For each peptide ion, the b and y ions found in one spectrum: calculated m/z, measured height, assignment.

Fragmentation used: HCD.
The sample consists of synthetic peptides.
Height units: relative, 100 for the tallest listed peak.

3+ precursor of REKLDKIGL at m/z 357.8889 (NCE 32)
[132.102,38] y(1)
[189.123,23] y(2)
[264.169,19] b(4)^2+
[286.151,46] b(2)
[302.207,8] y(3)
[321.682,7] b(5)^2+
[385.730,34] b(6)^2+
[393.758,2] y(7)^2+
[414.246,100] b(3)
[430.302,12] y(4)
[442.272,19] b(7)^2+
[470.782,16] b(8)^2+
[527.330,14] b(4)
[545.329,31] y(5)
[642.357,36] b(5)
[658.413,4] y(6)
[770.452,11] b(6)

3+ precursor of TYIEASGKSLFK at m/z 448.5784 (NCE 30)
[147.113,56] y(1)
[204.136,3] y(3)^2+
[265.118,52] b(2)
[294.181,18] y(2)
[340.211,6] y(6)^2+
[378.202,3] b(3)
[383.727,17] y(7)^2+
[407.265,5] y(3)
[419.245,47] y(8)^2+
[483.766,70] y(9)^2+
[494.297,21] y(4)
[540.308,98] y(10)^2+
[621.840,16] y(11)^2+
[679.414,23] y(6)
[766.446,44] y(7)
[837.483,100] y(8)
[966.525,54] y(9)

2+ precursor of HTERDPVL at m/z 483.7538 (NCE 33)
[132.102,10] y(1)
[231.170,3] y(2)
[239.114,20] b(2)
[262.632,1] b(4)^2+
[320.146,43] b(5)^2+
[328.223,14] y(3)
[368.672,46] b(6)^2+
[418.206,58] b(7)^2+
[443.250,1] y(4)
[524.258,4] b(4)
[599.351,6] y(5)
[639.284,27] b(5)
[728.394,40] y(6)
[736.337,9] b(6)
[829.441,100] y(7)
[835.406,10] b(7)

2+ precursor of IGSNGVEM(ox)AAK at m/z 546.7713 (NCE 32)
[147.113,13] y(1)
[171.113,46] b(2)
[218.150,10] y(2)
[258.145,12] b(3)
[289.187,10] y(3)
[372.188,3] b(4)
[418.203,5] y(8)^2+
[436.222,17] y(4)
[461.719,3] y(9)^2+
[490.229,2] y(10)^2+
[528.278,1] b(6)
[565.265,59] y(5)
[664.333,21] y(6)
[721.355,57] y(7)
[835.398,25] y(8)
[922.430,31] y(9)
[979.451,100] y(10)

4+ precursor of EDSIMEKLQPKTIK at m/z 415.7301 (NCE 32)
[147.113,45] y(1)
[260.197,12] y(2)
[293.700,8] y(5)^2+
[319.215,2] y(8)^3+
[361.245,22] y(3)
[405.909,47] y(10)^3+
[443.604,11] y(11)^3+
[472.615,5] y(12)^3+
[478.319,48] y(8)^2+
[489.340,6] y(4)
[510.957,3] y(13)^3+
[542.840,50] y(9)^2+
[586.392,88] y(5)
[608.360,100] y(10)^2+
[664.902,11] y(11)^2+
[714.451,11] y(6)
[827.535,30] y(7)
[955.630,9] y(8)
[1084.672,3] y(9)

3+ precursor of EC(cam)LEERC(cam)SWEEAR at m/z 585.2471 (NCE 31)
[175.119,7] y(1)
[246.156,23] y(2)
[290.081,12] b(2)
[345.664,1] y(5)^2+
[375.199,14] y(3)
[403.165,2] b(3)
[504.241,29] y(4)
[547.246,24] y(8)^2+
[611.767,63] y(9)^2+
[676.288,97] y(10)^2+
[690.321,14] y(5)
[732.830,100] y(11)^2+
[777.353,6] y(6)
[812.846,10] y(12)^2+
[937.383,3] y(7)
[977.382,2] b(7)

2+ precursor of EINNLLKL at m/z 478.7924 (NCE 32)
[132.102,34] y(1)
[243.134,11] b(2)
[260.197,100] y(2)
[373.281,32] y(3)
[471.220,4] b(4)
[486.365,15] y(4)
[584.304,11] b(5)
[600.408,17] y(5)
[714.451,51] y(6)
[825.483,6] b(7)
[827.535,3] y(7)

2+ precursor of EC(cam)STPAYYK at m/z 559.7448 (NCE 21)
[147.113,4] y(1)
[290.081,13] b(2)
[310.176,13] y(2)
[321.168,2] y(5)^2+
[377.113,1] b(3)
[473.239,7] y(3)
[478.160,1] b(4)
[495.223,7] y(8)^2+
[544.277,3] y(4)
[641.329,100] y(5)
[742.377,13] y(6)
[829.409,46] y(7)

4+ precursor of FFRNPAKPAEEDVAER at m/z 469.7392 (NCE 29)
[175.119,17] y(1)
[188.103,3] y(3)^2+
[226.126,1] b(3)^2+
[237.637,4] y(4)^2+
[283.148,2] b(4)^2+
[295.144,1] b(2)
[304.162,18] y(2)
[331.674,3] b(5)^2+
[367.193,3] b(6)^2+
[375.199,100] y(3)
[429.888,3] b(11)^3+
[437.889,3] y(12)^3+
[451.245,5] b(3)
[468.230,3] b(12)^3+
[474.267,24] y(4)
[479.767,2] b(8)^2+
[508.238,3] y(9)^2+
[515.285,6] b(9)^2+
[527.938,1] y(14)^3+
[565.288,13] b(4)
[572.286,4] y(10)^2+
[576.960,5] y(15)^3+
[579.806,15] b(10)^2+
[589.294,19] y(5)
[644.328,8] b(11)^2+
[656.331,4] y(12)^2+
[701.841,62] b(12)^2+
[718.337,4] y(6)
[733.378,13] b(6)
[751.375,3] b(13)^2+
[861.473,15] b(7)
[1015.469,1] y(9)

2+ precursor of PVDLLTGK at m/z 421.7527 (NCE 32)
[147.113,21] y(1)
[197.128,26] b(2)
[204.134,46] y(2)
[305.182,100] y(3)
[312.155,50] b(3)
[418.266,35] y(4)
[425.239,32] b(4)
[531.350,30] y(5)
[538.324,4] b(5)
[646.377,98] y(6)
[745.445,67] y(7)

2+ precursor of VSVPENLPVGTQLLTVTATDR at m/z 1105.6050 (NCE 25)
[175.119,2] y(1)
[290.146,1] y(2)
[391.194,3] y(3)
[462.231,3] y(4)
[563.278,13] y(5)
[626.314,2] b(6)
[662.347,4] y(6)
[736.409,7] y(14)^2+
[739.398,15] b(7)
[763.394,9] y(7)
[792.951,2] y(15)^2+
[876.479,5] y(8)
[935.520,2] b(9)
[963.021,100] y(18)^2+
[989.563,4] y(9)
[1012.555,10] y(19)^2+
[1117.621,3] y(10)
[1218.669,3] y(11)
[1275.690,13] y(12)
[1374.759,2] y(13)
[1447.816,1] b(14)
[1471.812,83] y(14)
[1584.896,5] y(15)
[1698.938,3] y(16)
[1925.034,3] y(18)

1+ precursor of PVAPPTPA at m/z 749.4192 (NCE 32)
[187.108,11] y(2)
[268.166,8] b(3)
[288.155,4] y(3)
[365.218,6] b(4)
[385.208,4] y(4)
[462.271,4] b(5)
[482.261,100] y(5)
[553.298,8] y(6)
[563.319,10] b(6)

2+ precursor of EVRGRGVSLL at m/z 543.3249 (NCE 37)
[132.102,23] y(1)
[229.118,3] b(2)
[245.186,13] y(2)
[299.675,8] b(5)^2+
[328.185,5] b(6)^2+
[377.720,5] b(7)^2+
[385.219,6] b(3)
[421.236,22] b(8)^2+
[429.269,5] y(8)^2+
[477.778,33] b(9)^2+
[478.804,100] y(9)^2+
[598.342,1] b(5)
[701.430,22] y(7)

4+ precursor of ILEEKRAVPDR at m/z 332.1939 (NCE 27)
[175.119,20] y(1)
[194.103,8] y(3)^2+
[227.175,2] b(2)
[290.146,7] y(2)
[357.206,3] y(6)^2+
[387.199,33] y(3)
[404.895,43] y(10)^3+
[421.254,21] y(7)^2+
[485.775,56] y(8)^2+
[486.267,31] y(4)
[550.296,100] y(9)^2+
[557.304,3] y(5)
[713.405,5] y(6)